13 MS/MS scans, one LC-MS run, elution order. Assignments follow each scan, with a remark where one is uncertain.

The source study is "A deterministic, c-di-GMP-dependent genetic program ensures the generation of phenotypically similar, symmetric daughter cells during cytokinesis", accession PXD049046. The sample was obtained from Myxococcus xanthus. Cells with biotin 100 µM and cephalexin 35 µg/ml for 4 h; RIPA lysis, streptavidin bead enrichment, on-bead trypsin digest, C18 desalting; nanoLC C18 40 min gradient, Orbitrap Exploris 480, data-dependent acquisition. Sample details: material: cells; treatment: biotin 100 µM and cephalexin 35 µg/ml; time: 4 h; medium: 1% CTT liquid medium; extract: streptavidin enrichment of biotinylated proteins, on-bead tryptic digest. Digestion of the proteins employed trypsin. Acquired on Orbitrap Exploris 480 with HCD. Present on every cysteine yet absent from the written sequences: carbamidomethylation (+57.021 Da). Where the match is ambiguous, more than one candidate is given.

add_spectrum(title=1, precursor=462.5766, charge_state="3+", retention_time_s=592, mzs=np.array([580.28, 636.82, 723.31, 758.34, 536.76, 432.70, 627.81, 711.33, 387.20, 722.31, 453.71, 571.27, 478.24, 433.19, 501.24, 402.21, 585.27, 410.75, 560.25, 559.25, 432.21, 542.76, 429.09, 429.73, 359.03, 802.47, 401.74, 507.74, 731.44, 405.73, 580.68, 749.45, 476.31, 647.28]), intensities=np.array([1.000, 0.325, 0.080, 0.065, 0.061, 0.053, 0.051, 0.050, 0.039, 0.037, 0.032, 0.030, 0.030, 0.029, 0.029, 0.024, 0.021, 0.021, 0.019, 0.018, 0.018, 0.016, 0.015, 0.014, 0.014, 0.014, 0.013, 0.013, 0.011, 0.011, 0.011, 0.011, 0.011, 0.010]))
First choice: ILSASRPGGARDEG
Confidence in the match: 90%
Alternative assignments: -
Molecular formula: C56H96N20O21
Protein: TIGR00266 family protein (BHS09_02010, A0AAE6KQA6)
Position in protein: 237-250
Measured neutral mass: 1384.708 Da
Fragment annotation: 758.34 y8, 501.24 y10 2+ +SR, 536.76 y11 2+ +A, 580.28 y12 2+ +S, 636.82 y13 2+ +L, 571.27 y12-H2O 2+, 627.81 y13-H2O 2+, 402.21 internal SASR

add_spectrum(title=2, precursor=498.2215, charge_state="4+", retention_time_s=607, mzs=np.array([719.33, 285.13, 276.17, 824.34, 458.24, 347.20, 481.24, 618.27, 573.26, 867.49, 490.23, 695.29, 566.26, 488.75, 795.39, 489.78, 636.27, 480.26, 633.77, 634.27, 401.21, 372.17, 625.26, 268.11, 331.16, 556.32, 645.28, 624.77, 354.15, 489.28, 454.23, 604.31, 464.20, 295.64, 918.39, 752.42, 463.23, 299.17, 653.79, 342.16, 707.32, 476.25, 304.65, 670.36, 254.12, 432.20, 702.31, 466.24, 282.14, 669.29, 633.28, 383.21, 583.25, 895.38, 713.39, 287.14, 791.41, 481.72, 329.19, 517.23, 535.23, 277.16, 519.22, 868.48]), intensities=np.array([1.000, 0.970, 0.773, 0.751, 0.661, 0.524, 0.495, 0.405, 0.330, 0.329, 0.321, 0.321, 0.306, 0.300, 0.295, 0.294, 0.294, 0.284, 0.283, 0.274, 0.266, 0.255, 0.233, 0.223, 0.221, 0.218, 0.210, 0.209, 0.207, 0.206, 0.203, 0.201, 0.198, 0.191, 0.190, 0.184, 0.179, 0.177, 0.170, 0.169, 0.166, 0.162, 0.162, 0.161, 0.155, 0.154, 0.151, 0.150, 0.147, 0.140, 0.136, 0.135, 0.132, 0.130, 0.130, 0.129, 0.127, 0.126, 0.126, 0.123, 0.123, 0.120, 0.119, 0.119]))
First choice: no confident match
Measured neutral mass: 1988.857 Da

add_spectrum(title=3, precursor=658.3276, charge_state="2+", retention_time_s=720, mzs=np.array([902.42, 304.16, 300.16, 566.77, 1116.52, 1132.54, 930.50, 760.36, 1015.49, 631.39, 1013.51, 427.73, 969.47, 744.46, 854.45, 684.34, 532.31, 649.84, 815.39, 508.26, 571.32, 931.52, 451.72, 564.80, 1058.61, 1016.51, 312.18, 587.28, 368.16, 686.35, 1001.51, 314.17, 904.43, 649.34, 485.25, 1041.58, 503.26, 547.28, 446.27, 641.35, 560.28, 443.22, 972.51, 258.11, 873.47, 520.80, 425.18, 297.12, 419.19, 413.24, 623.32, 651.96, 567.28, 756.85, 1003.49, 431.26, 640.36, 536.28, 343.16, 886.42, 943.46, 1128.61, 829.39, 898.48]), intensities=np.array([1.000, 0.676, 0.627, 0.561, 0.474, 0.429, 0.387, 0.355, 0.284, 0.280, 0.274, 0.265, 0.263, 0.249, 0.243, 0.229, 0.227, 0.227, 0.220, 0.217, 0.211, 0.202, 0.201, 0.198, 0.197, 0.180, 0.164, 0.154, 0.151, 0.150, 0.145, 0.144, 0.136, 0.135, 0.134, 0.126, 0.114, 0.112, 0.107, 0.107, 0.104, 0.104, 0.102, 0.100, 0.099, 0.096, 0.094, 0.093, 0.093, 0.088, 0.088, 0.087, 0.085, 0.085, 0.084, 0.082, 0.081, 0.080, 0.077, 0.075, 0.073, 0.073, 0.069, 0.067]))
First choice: GELISEDKMHR with an M+1 precursor
Confidence in the match: 99%
Alternative assignments: -
Molecular formula: C54H91N17O19S
Protein: DNA-directed RNA polymerase subunit beta' (rpoC, Q1D7U2)
Position in protein: 157-167
Measured neutral mass: 1314.641 Da (M+1 peak)
Fragment annotation: 312.18 y2 +HR, 443.22 y3 +M, 571.32 y4 +K, 686.35 y5 +D, 815.39 y6 +E, 902.42 y7 +S, 451.72 y7 2+, 508.26 y8 2+ +I, 564.80 y9 2+ +L, 300.16 b3 +GEL, 413.24 b4 +I, 1003.49 b9, 427.73 b8-H2O 2+

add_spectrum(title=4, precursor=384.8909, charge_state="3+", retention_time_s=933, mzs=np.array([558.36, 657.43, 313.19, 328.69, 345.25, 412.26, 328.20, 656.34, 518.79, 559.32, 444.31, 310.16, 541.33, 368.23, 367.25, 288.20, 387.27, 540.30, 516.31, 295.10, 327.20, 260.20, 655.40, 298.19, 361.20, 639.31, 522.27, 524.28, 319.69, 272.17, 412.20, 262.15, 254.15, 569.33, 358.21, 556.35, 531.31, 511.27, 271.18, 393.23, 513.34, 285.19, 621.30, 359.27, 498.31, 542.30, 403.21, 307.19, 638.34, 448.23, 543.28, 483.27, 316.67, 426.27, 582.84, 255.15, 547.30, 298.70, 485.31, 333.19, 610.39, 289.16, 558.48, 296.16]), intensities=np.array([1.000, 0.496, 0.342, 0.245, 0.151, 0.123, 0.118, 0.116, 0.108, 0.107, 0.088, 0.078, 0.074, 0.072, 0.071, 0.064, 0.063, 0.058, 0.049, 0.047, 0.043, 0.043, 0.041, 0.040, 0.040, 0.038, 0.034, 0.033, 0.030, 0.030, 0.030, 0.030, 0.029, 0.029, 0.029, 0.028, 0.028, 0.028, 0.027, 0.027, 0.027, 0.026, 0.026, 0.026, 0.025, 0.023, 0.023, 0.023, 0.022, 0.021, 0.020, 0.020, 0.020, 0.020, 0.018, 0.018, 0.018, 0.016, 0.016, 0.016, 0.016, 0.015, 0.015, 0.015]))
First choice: K[+226.0776]KGPEVLR
Confidence in the match: 35%
Alternative assignments: -
Measured neutral mass: 1151.651 Da
Fragment annotation: 288.20 y2 +LR, 387.27 y3 +V, 516.31 y4 +E, 307.19 y5 2+ +P, 483.27 b2 +K[+226.0776]K, 540.30 b3 +G, 271.18 y2-NH3

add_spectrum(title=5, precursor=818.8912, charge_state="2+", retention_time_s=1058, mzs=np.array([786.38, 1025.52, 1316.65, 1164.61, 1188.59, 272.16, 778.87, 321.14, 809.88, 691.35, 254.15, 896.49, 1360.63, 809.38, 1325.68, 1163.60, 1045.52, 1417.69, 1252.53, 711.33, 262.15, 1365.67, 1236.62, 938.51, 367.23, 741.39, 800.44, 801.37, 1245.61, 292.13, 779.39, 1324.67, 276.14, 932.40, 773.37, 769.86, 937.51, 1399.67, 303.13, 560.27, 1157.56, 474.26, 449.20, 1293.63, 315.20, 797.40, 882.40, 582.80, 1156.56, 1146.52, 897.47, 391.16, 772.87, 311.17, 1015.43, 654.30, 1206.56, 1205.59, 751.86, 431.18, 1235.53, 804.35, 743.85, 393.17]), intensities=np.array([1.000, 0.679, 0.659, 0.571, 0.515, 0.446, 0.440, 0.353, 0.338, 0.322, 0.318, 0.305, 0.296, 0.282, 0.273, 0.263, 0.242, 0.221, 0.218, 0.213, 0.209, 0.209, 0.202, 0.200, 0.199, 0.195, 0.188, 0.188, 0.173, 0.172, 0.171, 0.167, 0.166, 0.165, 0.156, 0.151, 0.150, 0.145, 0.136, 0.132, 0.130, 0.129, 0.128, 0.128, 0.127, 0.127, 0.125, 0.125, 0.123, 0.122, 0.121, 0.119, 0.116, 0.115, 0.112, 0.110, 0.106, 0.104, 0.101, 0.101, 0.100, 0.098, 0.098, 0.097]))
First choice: M[+15.9949]KDAEK[+226.0776]GSWVSR with an M+1 precursor
Confidence in the match: 40%
Alternative assignments: -
Measured neutral mass: 1635.768 Da (M+1 peak)
Fragment annotation: 262.15 y2 +SR, 691.35 y6, 1045.52 y7 +K[+226.0776], 1245.61 y9 +AE, 1360.63 y10 +D, 276.14 b2 +M[+15.9949]K, 391.16 b3 +D, 1156.56 y8-H2O, 786.38 precursor-CH4SO 2+, 809.38 precursor-H2O 2+, 809.88 precursor-H2O 2+ isotope, 1157.56 y8-H2O isotope

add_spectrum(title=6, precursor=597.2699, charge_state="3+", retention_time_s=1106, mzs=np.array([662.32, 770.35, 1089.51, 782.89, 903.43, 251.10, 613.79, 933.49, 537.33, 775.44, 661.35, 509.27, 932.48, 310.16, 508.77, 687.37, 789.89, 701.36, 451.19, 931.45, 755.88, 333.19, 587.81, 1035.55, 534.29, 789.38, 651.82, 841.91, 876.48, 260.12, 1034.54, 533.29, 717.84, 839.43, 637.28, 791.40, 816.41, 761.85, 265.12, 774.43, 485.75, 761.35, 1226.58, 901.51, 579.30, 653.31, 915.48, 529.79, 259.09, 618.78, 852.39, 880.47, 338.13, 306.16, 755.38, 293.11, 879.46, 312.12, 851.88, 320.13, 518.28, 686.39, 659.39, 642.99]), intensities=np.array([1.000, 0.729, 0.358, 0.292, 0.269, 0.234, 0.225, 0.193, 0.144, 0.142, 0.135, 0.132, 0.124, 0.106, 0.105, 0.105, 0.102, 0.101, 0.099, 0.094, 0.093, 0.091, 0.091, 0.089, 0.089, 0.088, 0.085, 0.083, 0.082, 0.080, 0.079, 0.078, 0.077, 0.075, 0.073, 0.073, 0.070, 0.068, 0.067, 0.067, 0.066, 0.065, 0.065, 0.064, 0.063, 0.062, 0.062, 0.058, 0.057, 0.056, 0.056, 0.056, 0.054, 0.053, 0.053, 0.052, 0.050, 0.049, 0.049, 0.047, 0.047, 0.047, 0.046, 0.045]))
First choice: SYSEPHWSEK[+226.0776]SAR
Confidence in the match: 85%
Alternative assignments: -
Molecular formula: C78H112N22O25S
Measured neutral mass: 1788.788 Da
Fragment annotation: 333.19 y3 +SAR, 816.41 y5 +EK[+226.0776], 903.43 y6 +S, 1089.51 y7 +W, 1226.58 y8 +H, 613.79 y8 2+, 662.32 y9 2+ +P, 770.35 y11 2+ +SE, 851.88 y12 2+ +Y, 251.10 b2 +SY, 338.13 b3 +S, 653.31 y9-H2O 2+, 717.84 y10-H2O 2+, 761.35 y11-H2O 2+, 320.13 b3-H2O, 451.19 internal SEPH, 761.85 y11-H2O 2+ isotope, 852.39 y12 2+ isotope

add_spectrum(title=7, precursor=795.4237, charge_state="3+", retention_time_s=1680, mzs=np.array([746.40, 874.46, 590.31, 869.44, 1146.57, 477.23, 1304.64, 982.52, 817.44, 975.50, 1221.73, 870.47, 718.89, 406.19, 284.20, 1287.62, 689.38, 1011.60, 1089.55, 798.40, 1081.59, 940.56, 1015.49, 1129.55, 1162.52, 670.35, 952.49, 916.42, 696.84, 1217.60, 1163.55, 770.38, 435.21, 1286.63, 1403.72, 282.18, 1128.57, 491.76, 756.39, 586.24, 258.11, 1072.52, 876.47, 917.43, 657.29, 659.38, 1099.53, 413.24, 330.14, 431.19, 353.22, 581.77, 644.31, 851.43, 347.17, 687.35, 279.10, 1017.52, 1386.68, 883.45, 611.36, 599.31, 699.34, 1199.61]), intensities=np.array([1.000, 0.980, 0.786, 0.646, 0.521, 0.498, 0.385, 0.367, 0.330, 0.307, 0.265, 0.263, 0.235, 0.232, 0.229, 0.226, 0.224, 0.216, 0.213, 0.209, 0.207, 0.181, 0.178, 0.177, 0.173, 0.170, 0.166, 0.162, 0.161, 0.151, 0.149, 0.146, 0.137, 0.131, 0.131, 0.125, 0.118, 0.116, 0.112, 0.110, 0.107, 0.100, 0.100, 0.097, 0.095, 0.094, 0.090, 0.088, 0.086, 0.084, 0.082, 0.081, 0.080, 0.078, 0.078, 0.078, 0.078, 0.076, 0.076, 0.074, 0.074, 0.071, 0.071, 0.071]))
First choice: KLEDAGCAAVM[+15.9949]PLAAPIGSGLGIR with an M+1 precursor
Confidence in the match: 75%
Alternative assignments: -
Measured neutral mass: 2383.249 Da (M+1 peak)
Fragment annotation: 659.38 y7, 940.56 y10 +API, 1011.60 y11 +A, 1221.73 y13 +PL, 611.36 y13 2+, 916.42 b9, 1015.49 b10 +V, 1162.52 b11 +M[+15.9949], 581.77 b11 2+, 876.47 y18-H2O 2+, 353.22 b3-H2O

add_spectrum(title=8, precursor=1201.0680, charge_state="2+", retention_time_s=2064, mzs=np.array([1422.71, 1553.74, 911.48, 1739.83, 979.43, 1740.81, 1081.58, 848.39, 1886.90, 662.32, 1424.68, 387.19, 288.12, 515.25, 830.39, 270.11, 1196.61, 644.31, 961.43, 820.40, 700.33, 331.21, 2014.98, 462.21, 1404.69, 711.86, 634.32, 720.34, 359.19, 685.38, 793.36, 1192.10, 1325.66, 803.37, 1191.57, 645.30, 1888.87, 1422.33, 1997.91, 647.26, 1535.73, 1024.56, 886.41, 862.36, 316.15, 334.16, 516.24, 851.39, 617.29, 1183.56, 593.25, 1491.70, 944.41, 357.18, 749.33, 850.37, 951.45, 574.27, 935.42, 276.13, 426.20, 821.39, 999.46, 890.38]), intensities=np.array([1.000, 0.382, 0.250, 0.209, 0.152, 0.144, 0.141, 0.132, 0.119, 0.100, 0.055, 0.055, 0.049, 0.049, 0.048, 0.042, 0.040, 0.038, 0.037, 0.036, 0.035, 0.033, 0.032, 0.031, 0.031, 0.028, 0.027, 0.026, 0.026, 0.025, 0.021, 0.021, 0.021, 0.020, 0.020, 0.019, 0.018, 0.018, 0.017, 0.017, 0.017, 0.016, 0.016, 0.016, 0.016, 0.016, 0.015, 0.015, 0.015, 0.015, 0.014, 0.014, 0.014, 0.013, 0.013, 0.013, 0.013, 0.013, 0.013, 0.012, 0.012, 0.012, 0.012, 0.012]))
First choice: ASEVQFWMPEDGLPEK[+226.0776]VGR
Confidence in the match: 90%
Alternative assignments: -
Molecular formula: C107H161N27O32S2
Protein: Immunity MXAN-0049 protein domain-containing protein (MXAN_0847, Q1DE14)
Position in protein: 121-139
Measured neutral mass: 2400.121 Da
Fragment annotation: 331.21 y3 +VGR, 685.38 y4 +K[+226.0776], 911.48 y6 +PE, 1024.56 y7 +L, 1081.58 y8 +G, 1196.61 y9 +D, 1325.66 y10 +E, 1422.71 y11 +P, 711.86 y11 2+, 1553.74 y12 +M, 1739.83 y13 +W, 1886.90 y14 +F, 2014.98 y15 +Q, 288.12 b3 +ASE, 387.19 b4 +V, 515.25 b5 +Q, 662.32 b6 +F, 848.39 b7 +W, 979.43 b8 +M, 1404.69 y11-H2O, 1535.73 y12-H2O, 935.42 y14-NH3 2+, 1997.91 y15-NH3, 999.46 y15-NH3 2+, 270.11 b3-H2O, 644.31 b6-H2O, 645.30 b6-NH3, 830.39 b7-H2O, 961.43 b8-H2O, 359.19 a4, 634.32 a6, 820.40 a7, 276.13 internal QF, 316.15 internal SEV, 334.16 internal FW, 357.18 internal EVQ, 462.21 internal QFW

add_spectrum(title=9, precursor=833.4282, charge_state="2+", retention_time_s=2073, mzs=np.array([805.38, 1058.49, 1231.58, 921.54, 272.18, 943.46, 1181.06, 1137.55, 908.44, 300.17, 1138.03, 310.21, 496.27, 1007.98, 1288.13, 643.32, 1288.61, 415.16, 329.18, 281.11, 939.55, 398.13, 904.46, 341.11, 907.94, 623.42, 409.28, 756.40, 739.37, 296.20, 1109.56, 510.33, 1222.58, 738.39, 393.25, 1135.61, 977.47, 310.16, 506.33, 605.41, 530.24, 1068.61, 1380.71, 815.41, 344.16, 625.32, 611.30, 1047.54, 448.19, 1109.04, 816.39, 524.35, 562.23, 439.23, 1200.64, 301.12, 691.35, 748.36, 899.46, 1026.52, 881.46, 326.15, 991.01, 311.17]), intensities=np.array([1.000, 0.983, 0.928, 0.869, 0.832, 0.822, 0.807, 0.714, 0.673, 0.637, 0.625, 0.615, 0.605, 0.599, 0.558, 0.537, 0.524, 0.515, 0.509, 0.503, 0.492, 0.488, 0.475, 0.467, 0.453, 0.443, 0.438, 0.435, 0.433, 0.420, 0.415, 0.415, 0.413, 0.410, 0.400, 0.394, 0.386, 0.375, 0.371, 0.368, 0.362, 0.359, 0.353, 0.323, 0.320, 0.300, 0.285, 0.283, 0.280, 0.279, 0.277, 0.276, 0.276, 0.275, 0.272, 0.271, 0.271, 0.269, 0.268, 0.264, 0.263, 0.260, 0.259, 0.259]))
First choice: VPVLTLGTGTFGGQGDF
Confidence in the match: 90%
Alternative assignments: -
Molecular formula: C76H116N18O24
Measured neutral mass: 1664.842 Da
Fragment annotation: 281.11 y2 +DF, 296.20 b3 +VPV, 409.28 b4 +L, 510.33 b5 +T, 623.42 b6 +L, 939.55 b10, 448.19 y4-H2O, 562.23 y6-H2O, 605.41 b6-H2O, 921.54 b10-H2O, 1068.61 b11-H2O

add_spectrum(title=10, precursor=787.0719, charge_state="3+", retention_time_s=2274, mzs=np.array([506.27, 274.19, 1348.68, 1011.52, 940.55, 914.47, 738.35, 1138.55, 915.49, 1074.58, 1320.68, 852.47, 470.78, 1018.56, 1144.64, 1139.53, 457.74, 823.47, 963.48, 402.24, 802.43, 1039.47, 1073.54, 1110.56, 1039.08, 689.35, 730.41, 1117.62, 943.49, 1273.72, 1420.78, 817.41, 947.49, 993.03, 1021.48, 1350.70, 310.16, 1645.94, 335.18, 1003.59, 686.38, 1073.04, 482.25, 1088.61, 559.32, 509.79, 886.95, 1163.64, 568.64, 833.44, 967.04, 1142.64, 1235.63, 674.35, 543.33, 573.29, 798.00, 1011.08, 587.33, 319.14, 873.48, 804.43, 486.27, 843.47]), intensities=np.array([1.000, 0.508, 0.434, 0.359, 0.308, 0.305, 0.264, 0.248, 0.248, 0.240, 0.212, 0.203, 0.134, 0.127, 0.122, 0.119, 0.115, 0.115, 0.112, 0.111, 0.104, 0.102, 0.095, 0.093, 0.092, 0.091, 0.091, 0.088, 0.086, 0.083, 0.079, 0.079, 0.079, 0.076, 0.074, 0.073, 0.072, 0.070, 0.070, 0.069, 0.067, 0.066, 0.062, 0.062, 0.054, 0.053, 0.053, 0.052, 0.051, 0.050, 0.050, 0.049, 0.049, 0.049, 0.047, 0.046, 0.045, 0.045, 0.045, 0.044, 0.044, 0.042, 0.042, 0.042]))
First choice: LTCVIDDISVPLPPMVTPDVR + a sodium ion in place of a proton (+21.982 Da) (site open)
Confidence in the match: 90%
Alternative assignments: -
Measured neutral mass: 2358.194 Da
Fragment annotation: 274.19 y2 +VR, 486.27 y4 +PD, 686.38 y6 +VT, 817.41 y7 +M, 914.47 y8 +P, 457.74 y8 2+, 1011.52 y9 +P, 506.27 y9 2+, 886.95 y16 2+, 943.49 y17 2+ +I, 993.03 y18 2+ +V, 1073.04 y19 2+ +C, 587.33 b5, 1039.47 b9, 1138.55 b10 +V, 1348.68 b12 +PL, 1021.48 b9-H2O, 1320.68 a12, 1073.54 y19 2+ isotope

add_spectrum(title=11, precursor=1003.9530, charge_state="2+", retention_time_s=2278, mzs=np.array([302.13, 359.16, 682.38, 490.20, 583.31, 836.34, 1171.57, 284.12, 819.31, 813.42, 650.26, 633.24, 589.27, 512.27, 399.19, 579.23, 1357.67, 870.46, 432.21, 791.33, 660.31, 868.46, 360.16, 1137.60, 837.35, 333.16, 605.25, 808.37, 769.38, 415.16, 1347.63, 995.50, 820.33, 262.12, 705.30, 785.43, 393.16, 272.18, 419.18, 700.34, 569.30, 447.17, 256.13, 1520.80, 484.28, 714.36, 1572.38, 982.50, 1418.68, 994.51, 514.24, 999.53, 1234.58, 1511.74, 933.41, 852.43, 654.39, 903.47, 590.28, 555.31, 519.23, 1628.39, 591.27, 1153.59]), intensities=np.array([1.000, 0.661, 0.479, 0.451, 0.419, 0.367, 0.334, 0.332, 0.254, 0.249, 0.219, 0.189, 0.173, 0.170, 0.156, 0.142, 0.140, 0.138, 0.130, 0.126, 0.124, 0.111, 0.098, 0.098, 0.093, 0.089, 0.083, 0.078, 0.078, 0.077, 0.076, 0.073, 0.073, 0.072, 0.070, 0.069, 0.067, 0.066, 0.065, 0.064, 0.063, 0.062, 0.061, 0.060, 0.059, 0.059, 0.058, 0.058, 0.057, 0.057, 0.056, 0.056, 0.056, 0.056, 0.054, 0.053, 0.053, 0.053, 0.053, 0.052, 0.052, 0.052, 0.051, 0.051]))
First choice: ADMNFAWPTAEIAVMGPEG
Confidence in the match: 90%
Alternative assignments: -
Molecular formula: C89H131N21O28S2
Measured neutral mass: 2005.891 Da
Fragment annotation: 302.13 y3 +PEG, 359.16 y4 +G, 490.20 y5 +M, 589.27 y6 +V, 660.31 y7 +A, 1171.57 y12, 579.23 b5, 650.26 b6 +A, 836.34 b7 +W, 284.12 y3-H2O, 633.24 b6-NH3, 819.31 b7-NH3, 262.12 internal NF, 333.16 internal NFA, 393.16 internal MNF, 399.19 internal PTAE, 415.16 internal MGPE, 512.27 internal PTAEI, 519.23 internal NFAW, 583.31 internal PTAEIA

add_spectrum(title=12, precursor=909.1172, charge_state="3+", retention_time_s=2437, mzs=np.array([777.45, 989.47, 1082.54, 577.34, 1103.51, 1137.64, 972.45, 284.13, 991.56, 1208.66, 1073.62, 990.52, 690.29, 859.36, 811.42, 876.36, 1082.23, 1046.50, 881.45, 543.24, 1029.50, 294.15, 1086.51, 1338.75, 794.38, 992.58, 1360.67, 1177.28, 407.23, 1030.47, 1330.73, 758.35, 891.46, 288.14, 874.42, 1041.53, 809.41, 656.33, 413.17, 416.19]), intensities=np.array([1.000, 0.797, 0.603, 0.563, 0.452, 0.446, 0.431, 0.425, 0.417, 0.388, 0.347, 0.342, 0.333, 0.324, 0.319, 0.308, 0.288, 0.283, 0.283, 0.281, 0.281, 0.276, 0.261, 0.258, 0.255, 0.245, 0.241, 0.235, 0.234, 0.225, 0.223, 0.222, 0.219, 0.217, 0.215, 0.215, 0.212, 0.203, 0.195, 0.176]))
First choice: QGHGYFWIGGPGEEAFNVSLGLLM[+15.9949]K with an M+2 precursor
Confidence in the match: 90%
Alternative assignments: -
Molecular formula: C126H183N31O35S
Measured neutral mass: 2724.330 Da (M+2 peak)
Fragment annotation: 294.15 y2 +M[+15.9949]K, 407.23 y3 +L, 577.34 y5 +GL, 777.45 y7 +SL, 1137.64 y10 +FNV, 1208.66 y11 +A, 543.24 b5, 690.29 b6 +F, 989.47 b8 +WI, 1046.50 b9 +G, 1103.51 b10 +G, 1082.54 y20-NH3 2+, 859.36 b7-NH3, 972.45 b8-NH3, 284.13 internal PGE, 413.17 internal PGEE

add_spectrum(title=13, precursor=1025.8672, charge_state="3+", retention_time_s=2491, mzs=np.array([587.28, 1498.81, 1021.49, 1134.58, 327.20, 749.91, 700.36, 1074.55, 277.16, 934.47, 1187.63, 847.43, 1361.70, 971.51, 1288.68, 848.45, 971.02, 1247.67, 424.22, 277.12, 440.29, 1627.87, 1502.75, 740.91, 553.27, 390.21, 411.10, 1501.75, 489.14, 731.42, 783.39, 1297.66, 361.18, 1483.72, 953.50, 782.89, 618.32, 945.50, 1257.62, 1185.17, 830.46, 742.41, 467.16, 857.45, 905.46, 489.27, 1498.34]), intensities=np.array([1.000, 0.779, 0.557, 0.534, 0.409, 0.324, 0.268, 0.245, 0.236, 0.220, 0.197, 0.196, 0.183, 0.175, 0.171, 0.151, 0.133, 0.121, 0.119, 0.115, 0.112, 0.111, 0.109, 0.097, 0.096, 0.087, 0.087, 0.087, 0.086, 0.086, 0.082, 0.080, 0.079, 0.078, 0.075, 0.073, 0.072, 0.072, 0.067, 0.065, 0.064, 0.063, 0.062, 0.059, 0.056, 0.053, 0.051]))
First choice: NIVISGGTGSGK[+226.0776]TTTLNIISSFIPEGER with an M+1 precursor
Confidence in the match: 40%
Alternative assignments: -
Measured neutral mass: 3074.580 Da (M+1 peak)
Fragment annotation: 361.18 y3 +GER, 587.28 y5 +PE, 700.36 y6 +I, 847.43 y7 +F, 424.22 y7 2+, 934.47 y8 +S, 1021.49 y9 +S, 1134.58 y10 +I, 1247.67 y11 +I, 1361.70 y12 +N, 327.20 b3 +NIV, 440.29 b4 +I, 742.41 b8, 1297.66 b12, 857.45 b16 2+, 971.02 b18 2+ +NI, 848.45 b16-H2O 2+, 905.46 b17-H2O 2+, 971.51 b18 2+ isotope